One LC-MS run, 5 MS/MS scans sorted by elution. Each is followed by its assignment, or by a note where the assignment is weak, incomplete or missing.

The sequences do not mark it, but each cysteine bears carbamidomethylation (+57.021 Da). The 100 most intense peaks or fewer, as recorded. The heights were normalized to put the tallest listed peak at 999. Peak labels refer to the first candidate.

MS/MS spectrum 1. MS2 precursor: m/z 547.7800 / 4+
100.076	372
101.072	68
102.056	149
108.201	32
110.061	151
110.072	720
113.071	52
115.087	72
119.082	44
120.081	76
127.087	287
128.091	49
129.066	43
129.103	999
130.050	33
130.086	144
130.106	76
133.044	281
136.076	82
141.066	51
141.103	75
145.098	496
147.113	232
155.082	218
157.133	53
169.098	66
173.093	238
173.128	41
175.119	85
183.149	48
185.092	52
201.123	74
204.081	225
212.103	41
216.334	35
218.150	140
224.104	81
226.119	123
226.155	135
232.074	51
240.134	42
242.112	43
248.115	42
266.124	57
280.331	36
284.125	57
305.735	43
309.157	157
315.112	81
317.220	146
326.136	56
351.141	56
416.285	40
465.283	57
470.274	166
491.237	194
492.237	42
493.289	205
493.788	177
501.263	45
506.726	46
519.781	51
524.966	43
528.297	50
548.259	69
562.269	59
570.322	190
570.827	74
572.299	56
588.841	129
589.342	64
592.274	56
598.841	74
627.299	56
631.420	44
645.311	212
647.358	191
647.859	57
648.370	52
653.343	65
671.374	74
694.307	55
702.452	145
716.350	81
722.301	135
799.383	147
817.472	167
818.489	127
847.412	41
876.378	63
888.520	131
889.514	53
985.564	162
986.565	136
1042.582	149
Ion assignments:
147.11  y1 +K
218.15  y2 +A
317.22  y3 +V
416.29  y4 +V
631.42  y6 +SK
702.45  y7 +A
817.47  y8 +D
888.52  y9 +A
985.56  y10 +P
493.29  y10++
1042.58  y11 +G
570.32  y12++ +P
598.84  y13++ +G
647.36  y14++ +P
173.09  b2 +AT
129.10  y1-H2O
130.09  y1-NH3
201.12  y2-NH3
155.08  b2-H2O
315.11  b3-H2O
876.38  b9-H2O
145.10  a2
212.10  internal-GPG
226.12  internal-GAP
266.12  internal-HGA
284.13  internal-PAD
309.16  internal-PGPG
491.24  internal-PQHGA
101.07  Q immonium
110.07  H immonium
133.04  C(cam) immonium
130.11  y1-H2O iso1
492.24  internal-PQHGA iso1
493.79  y10++ iso1
570.83  y12++ iso1
647.86  y14++ iso1
986.57  y10 iso1
Top candidate: ATCAPQHGAPGPGPADASKVVAK as its M+1 isotope
Estimated probability: 90%
Alternative assignments: none
Elemental formula: C93H151N29O30S; Protein: Filamin-A (FLNA, P21333); Location: 2541-2563; Observed mass: 2187.091 Da (M+1 peak)

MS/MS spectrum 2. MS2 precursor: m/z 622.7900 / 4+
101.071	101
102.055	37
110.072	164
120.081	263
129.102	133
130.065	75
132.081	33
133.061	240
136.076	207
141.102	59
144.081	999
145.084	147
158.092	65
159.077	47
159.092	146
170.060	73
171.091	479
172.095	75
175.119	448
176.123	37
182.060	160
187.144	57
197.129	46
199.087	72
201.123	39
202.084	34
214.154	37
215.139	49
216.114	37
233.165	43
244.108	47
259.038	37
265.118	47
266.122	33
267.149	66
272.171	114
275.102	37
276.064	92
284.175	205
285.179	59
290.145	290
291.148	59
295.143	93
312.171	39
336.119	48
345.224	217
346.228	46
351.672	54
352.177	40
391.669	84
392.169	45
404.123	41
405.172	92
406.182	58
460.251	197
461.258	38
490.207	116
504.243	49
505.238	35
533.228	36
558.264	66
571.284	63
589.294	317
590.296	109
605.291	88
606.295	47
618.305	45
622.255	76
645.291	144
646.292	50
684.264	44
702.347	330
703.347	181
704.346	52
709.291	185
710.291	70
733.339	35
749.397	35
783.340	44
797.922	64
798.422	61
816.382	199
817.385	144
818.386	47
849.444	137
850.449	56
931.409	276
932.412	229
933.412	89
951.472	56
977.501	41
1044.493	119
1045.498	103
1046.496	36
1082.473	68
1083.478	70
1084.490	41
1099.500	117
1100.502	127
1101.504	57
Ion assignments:
175.12  y1 +R
345.22  y3 +AV
460.25  y4 +D
589.29  y5 +E
849.44  y7 +FL
977.50  y8 +Q
276.06  b2 +DC
404.12  b3 +Q
1082.47  b9
158.09  y1-NH3
571.28  y5-H2O
533.23  b9-NH3++
101.07  Q immonium
102.06  E immonium
110.07  H immonium
120.08  F immonium
136.08  Y immonium
176.12  y1 iso1
346.23  y3 iso1
461.26  y4 iso1
590.30  y5 iso1
850.45  y7 iso1
1083.48  b9 iso1
1084.49  b9 iso2
Top candidate: DCQLNAHKDHQYQFLEDAVR as its M+1 isotope
Estimated probability: 75%
Alternative assignments: DCQLNAHKDHQ(deam)YQFLEDAVR, probability 10%
Protein: Transcription intermediary factor 1-beta (TRIM28, Q13263); Location: 231-250; Observed mass: 2487.131 Da (M+1 peak)

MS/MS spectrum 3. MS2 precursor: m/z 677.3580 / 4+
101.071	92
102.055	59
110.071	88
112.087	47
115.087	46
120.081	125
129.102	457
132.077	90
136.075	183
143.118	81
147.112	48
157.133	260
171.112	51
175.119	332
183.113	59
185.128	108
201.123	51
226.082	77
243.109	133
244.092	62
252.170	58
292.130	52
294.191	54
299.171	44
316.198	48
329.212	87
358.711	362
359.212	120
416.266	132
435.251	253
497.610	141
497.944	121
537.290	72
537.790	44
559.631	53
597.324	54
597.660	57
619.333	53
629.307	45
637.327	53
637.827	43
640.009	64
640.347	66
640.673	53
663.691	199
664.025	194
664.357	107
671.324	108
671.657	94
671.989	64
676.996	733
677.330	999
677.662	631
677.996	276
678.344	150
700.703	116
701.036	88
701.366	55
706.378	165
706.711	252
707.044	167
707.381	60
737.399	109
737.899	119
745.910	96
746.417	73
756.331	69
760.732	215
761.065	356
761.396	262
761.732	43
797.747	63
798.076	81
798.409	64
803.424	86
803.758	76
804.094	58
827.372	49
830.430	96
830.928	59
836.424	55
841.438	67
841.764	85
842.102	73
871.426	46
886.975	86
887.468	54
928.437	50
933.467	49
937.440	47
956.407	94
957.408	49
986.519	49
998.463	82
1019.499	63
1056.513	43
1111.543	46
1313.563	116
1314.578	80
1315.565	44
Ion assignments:
175.12  y1 +R
416.27  y3 +IQ
619.33  y11++
745.91  y13++ +PR
497.61  y13+++
559.63  y15+++ +GE
597.32  y16+++ +L
640.01  y17+++ +Q
663.69  y18+++ +A
706.38  y19+++ +Q
760.73  y20+++ +Y
803.42  y21+++ +Q
841.44  y22+++ +N
185.13  b2 +AL
299.17  b3 +N
737.40  y13-NH3++
830.43  y15-NH3++
886.98  y16-NH3++
986.52  y18-NH3++
157.13  a2
101.07  Q immonium
102.06  E immonium
112.09  R-NH3 immonium
136.08  Y immonium
497.94  y13+++ iso1
597.66  y16+++ iso1
640.35  y17+++ iso1
664.03  y18+++ iso1
664.36  y18+++ iso2
706.71  y19+++ iso1
707.04  y19+++ iso2
707.38  y19+++ iso3
737.90  y13-NH3++ iso1
746.42  y13++ iso1
761.07  y20+++ iso1
761.40  y20+++ iso2
761.73  y20+++ iso3
803.76  y21+++ iso1
804.09  y21+++ iso2
830.93  y15-NH3++ iso1
Top candidate: ALNQYQAQLGEPRPGLGPREDIQR
Estimated probability: 99%
Alternative assignments: none
Elemental formula: C116H188N38O37; Protein: Prolyl 3-hydroxylase 3 (P3H3, Q8IVL6); Location: 355-378; Observed mass: 2705.403 Da

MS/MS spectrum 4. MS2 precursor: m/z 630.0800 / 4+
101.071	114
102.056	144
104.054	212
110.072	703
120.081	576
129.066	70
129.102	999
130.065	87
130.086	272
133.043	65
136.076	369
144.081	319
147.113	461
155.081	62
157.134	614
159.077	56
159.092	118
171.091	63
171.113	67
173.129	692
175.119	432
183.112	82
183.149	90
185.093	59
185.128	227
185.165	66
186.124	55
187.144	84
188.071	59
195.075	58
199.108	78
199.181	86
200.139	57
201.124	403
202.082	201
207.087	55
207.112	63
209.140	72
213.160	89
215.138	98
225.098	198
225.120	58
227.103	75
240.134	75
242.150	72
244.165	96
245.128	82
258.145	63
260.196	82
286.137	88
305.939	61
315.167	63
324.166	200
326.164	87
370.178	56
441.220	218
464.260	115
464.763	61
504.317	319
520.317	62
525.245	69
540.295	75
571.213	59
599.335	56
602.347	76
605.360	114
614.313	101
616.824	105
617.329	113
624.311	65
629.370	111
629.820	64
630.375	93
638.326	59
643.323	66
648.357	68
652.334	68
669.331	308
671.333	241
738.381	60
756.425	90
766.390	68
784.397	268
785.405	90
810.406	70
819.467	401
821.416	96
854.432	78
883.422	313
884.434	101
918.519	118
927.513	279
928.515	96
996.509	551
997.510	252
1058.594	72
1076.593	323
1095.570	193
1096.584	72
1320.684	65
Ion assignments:
175.12  y1 +R
441.22  y3 +HE
540.30  y4 +V
669.33  y5 +E
883.42  y7 +VD
996.51  y8 +I
1095.57  y9 +V
616.82  y10++ +H
614.31  b5
671.33  b6 +G
326.16  y5-H2O++
286.14  internal-DGL
324.17  internal-VSH
101.07  Q immonium
102.06  E immonium
110.07  H immonium
617.33  y10++ iso1
997.51  y8 iso1
Top candidate: KLQEDGLLSN(deam)VSHVIVDEVHER
Estimated probability: 60%
Alternative assignments: KLQEDGLLSNVSHVIVDEVHER as its M+1 isotope, probability 30%
The extra dalton could be deamidation or an isotope peak.
Protein: ATP-dependent RNA helicase DHX29 (DHX29, Q7Z478); Location: 686-707; Observed mass: 2516.291 Da

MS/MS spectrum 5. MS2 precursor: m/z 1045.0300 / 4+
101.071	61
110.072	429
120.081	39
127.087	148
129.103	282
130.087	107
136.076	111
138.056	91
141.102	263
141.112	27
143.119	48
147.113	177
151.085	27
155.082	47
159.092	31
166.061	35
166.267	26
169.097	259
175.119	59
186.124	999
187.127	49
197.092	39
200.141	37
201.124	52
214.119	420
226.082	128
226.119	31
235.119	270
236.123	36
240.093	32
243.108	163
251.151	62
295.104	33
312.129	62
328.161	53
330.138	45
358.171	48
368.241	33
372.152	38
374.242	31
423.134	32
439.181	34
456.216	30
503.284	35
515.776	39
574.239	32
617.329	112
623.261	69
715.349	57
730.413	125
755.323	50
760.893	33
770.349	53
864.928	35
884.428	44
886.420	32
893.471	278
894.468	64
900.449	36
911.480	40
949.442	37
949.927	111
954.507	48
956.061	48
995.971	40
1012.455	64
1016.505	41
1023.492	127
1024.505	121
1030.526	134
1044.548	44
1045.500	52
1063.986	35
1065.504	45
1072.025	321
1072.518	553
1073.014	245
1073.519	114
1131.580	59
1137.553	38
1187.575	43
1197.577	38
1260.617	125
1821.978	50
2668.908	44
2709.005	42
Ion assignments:
147.11  y1 +K
374.24  y3 +QV
503.28  y4 +E
617.33  y5 +N
730.41  y6 +L
893.47  y7 +Y
1030.53  y8 +H
515.78  y8++
1131.58  y9 +T
1260.62  y10 +E
760.89  y12++ +FI
1023.49  y16++
1072.03  y17++ +P
214.12  b2 +NV
328.16  b3 +N
456.22  b4 +Q
129.10  y1-H2O
130.09  y1-NH3
197.09  b2-NH3
186.12  a2
201.12  internal-SL
235.12  internal-PH
243.11  internal-NQ
251.15  internal-LH
312.13  internal-NQS-H2O
330.14  internal-NQS
358.17  internal-DKN
372.15  internal-NEQ
423.13  internal-CDF
623.26  internal-PHLCD
101.07  Q immonium
110.07  H immonium
120.08  F immonium
136.08  Y immonium
187.13  a2 iso1
236.12  internal-PH iso1
894.47  y7 iso1
1072.52  y17++ iso1
1073.01  y17++ iso2
1073.52  y17++ iso3
Top candidate: NVNQSLLELHKLATDKNDPHLCDFIETHYLNEQVK as its M+1 isotope
Estimated probability: 90%
Alternative assignments: none
Elemental formula: C183H287N51O59S; Protein: Ferritin heavy chain (FTH1, P02794); Location: 110-144; Observed mass: 4176.091 Da (M+1 peak)

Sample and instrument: Taxonomy: Homo sapiens. Sample details: material: primary fibroblasts; treatment: interleukin 1-beta; extract: cytoplasmic fraction; method: Q Exactive, data-dependent, label-free. The sample was digested using trypsin. How were the ions fragmented? By HCD.